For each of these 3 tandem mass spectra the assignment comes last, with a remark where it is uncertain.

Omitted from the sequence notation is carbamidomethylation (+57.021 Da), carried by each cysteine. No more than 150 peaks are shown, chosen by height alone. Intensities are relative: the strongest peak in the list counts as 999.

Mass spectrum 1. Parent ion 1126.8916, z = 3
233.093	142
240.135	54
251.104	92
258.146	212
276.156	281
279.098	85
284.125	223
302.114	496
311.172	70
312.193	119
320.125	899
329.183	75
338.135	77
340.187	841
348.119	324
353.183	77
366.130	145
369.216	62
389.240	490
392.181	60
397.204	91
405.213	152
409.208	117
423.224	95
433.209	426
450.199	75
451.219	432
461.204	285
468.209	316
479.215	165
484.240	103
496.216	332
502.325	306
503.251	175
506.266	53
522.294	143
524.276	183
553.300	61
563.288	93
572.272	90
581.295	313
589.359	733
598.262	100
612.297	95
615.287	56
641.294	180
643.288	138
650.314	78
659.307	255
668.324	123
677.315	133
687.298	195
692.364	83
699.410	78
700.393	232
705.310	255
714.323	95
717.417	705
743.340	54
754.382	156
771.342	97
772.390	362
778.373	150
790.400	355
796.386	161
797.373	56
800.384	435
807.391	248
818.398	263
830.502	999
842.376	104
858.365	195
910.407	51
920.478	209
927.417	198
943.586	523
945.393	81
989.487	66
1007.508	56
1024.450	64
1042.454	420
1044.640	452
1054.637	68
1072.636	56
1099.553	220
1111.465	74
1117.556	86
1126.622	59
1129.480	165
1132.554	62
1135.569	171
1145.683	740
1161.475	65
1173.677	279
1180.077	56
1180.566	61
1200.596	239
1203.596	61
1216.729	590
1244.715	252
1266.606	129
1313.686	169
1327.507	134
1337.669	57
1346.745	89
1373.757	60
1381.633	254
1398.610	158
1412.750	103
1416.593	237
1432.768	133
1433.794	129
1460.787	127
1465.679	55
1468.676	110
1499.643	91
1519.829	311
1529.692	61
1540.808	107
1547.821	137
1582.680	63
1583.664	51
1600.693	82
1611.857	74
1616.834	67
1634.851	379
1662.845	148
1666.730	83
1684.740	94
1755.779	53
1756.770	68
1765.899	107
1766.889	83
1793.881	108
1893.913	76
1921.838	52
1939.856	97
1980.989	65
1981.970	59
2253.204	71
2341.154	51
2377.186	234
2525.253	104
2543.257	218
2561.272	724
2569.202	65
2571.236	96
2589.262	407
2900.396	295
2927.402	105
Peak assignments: {"233.093": "b2-H2O", "251.104": "b2", "258.146": "y2-H2O", "276.156": "y2", "284.125": "internal PAD", "311.172": "internal LSQ-H2O", "329.183": "internal LSQ", "338.135": "a3", "340.187": "internal IPE", "348.119": "b3-H2O", "353.183": "internal PSPA", "366.130": "b3", "389.240": "y3", "451.219": "a4", "461.204": "b4-H2O", "468.209": "internal PSPAD", "479.215": "b4", "484.240": "internal PADLS", "502.325": "y4", "524.276": "internal PEIPS", "581.295": "internal PSPADL", "589.359": "y5", "612.297": "internal PADLSQ", "677.315": "a6", "687.298": "b6-H2O", "699.410": "y6-H2O", "700.393": "y6-NH3", "705.310": "b6", "717.417": "y6", "790.400": "a7", "800.384": "b7-H2O", "818.398": "b7", "830.502": "y7", "943.586": "y8", "1044.640": "y9", "1145.683": "y10", "1216.729": "y11", "1337.669": "y25^2", "1519.829": "y14", "1616.834": "y15-H2O", "1634.851": "y15", "1765.899": "y16", "1766.889": "y16 isotope", "1980.989": "y18", "2377.186": "y22", "2543.257": "y24-H2O", "2561.272": "y24"}
Best candidate: YSS(fo)IPEIPSPADLSQMDSSEATTLLQSLLEK (confidence 45%); else YSSIPEIPS(fo)PADLSQMDSSEATTLLQSLLEK (confidence 15%); else YS(fo)SIPEIPSPADLSQMDSSEATTLLQSLLEK (confidence 10%); else YSSIPEIPSPADLS(fo)QMDSSEATTLLQSLLEK (confidence 5%); else other (confidence 25%)

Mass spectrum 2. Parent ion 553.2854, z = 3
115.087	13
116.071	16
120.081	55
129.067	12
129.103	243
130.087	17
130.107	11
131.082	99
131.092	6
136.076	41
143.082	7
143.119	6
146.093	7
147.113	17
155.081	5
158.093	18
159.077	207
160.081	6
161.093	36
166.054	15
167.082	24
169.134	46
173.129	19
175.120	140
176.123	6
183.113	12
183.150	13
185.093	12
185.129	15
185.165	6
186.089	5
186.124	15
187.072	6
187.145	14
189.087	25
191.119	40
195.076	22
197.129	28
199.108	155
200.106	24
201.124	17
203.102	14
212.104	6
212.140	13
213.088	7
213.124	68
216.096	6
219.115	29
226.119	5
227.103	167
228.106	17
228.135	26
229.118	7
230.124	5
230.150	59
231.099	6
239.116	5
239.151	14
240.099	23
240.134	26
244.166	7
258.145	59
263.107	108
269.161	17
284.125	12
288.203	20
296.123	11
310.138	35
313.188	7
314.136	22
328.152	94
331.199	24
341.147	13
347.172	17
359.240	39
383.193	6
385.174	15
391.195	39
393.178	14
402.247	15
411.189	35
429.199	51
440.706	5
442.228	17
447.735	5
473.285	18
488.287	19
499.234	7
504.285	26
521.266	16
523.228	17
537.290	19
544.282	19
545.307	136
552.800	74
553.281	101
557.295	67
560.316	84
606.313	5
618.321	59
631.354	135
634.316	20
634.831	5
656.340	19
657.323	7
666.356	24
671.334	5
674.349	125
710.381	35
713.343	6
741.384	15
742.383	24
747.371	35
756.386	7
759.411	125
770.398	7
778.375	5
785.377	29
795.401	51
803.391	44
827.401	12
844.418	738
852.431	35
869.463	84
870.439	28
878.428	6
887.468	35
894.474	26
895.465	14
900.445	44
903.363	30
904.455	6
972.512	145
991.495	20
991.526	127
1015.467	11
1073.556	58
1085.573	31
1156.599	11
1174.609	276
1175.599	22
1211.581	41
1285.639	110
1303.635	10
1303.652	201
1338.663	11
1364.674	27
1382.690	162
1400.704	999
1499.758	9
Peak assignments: {"131.082": "a2", "158.093": "y1-NH3", "159.077": "b2", "160.081": "b2 isotope", "169.134": "internal VP-CO", "173.129": "internal LS-CO", "175.120": "y1", "176.123": "y1 isotope", "183.113": "internal LS-H2O", "185.093": "internal TT-H2O", "197.129": "internal VP", "199.108": "internal PE-CO", "201.124": "internal LS", "203.102": "internal TT", "213.088": "internal ET-H2O", "227.103": "internal PE", "228.106": "internal PE isotope", "228.135": "internal NL", "230.150": "a3", "231.099": "internal ET", "240.134": "b3-H2O", "258.145": "b3", "310.138": "internal PET-H2O", "313.188": "internal TTK-H2O", "328.152": "internal PET", "331.199": "internal TTK", "341.147": "internal PEN", "391.195": "y3", "429.199": "internal PETT", "447.735": "b9-NH3^2", "537.290": "y9^2", "557.295": "internal PETTK", "618.321": "y5", "741.384": "y13-H2O^2", "747.371": "y6", "844.418": "y7", "972.512": "y8", "1073.556": "y9", "1156.599": "y10-H2O", "1174.609": "y10", "1285.639": "y11-H2O", "1303.652": "y11", "1382.690": "y12-H2O", "1400.704": "y12"}
Best candidate: SAVPETTKPENLSER (confidence 99%)
Modified residues: none; Elemental formula: C69H116N20O27; Precursor mass error: +1.5 ppm; Matched intensity: 58%; Bonds covered: 11 of 14; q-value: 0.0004

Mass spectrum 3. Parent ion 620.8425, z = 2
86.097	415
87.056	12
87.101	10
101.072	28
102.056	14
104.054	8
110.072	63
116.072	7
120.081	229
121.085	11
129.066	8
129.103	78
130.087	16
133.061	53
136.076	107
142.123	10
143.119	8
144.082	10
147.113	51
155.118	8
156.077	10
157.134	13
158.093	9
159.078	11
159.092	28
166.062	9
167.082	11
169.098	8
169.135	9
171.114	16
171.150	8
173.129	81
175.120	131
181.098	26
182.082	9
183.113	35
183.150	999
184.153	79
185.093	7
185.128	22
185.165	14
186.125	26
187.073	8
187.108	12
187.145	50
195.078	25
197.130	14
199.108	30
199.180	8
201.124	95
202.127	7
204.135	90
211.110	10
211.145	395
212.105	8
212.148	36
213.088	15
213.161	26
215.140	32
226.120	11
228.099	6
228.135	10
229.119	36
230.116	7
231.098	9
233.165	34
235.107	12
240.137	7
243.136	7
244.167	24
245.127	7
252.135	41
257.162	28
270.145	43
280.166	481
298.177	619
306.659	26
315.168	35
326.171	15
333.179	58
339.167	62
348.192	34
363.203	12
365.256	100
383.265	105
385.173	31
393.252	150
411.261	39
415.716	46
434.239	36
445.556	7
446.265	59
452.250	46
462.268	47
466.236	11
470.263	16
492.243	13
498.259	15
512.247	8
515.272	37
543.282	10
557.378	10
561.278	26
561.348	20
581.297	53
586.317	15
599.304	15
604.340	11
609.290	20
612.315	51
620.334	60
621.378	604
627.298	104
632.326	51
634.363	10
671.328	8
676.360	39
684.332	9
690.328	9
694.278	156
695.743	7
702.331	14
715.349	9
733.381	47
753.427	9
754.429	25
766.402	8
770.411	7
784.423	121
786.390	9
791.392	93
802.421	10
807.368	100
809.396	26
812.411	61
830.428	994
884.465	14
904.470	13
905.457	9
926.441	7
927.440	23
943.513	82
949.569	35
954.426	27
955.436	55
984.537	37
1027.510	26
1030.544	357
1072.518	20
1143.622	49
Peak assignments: {"86.097": "imm(L/I)", "87.101": "imm(L/I) isotope", "102.056": "imm(E)", "129.103": "y1-H2O", "130.087": "y1-NH3", "147.113": "y1", "159.078": "internal AS(fo)-CO", "171.114": "internal PT-CO", "173.129": "internal IS-CO", "181.098": "internal PT-H2O", "183.113": "internal IS-H2O", "183.150": "a2", "184.153": "a2 isotope", "186.125": "y2-H2O", "187.073": "internal AS(fo)", "187.108": "y2-NH3", "199.108": "internal PT", "201.124": "internal IS", "202.127": "internal IS isotope", "204.135": "y2", "211.110": "internal S(fo)L-H2O", "211.145": "b2", "212.148": "b2 isotope", "215.140": "internal LE-CO", "229.119": "internal S(fo)L", "243.136": "internal LE", "252.135": "internal PTA-H2O", "270.145": "internal PTA", "280.166": "b3-H2O", "298.177": "b3", "315.168": "y3-H2O", "333.179": "y3", "383.265": "a4", "385.173": "internal PTAS(fo)", "393.252": "b4-H2O", "411.261": "b4", "415.716": "y8^2", "446.265": "y4", "498.259": "internal PTAS(fo)L", "543.282": "y5-H2O", "627.298": "internal PTAS(fo)LE", "632.326": "y6", "733.381": "y7", "812.411": "y8-H2O", "830.428": "y8", "943.513": "y9", "1030.544": "y10", "1143.622": "y11"}
Best candidate: PISIPTAS(fo)LEGK (confidence 75%); else PISIPT(fo)ASLEGK (confidence 15%)

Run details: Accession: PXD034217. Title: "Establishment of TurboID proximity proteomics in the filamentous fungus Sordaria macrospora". The sample material stems from Sordaria macrospora. Proteins were proteolysed with trypsin. Analysis was carried out on Q Exactive HF. Peaks come from MaxQuant's processed lists, in which most multiply charged fragments are given as 1+.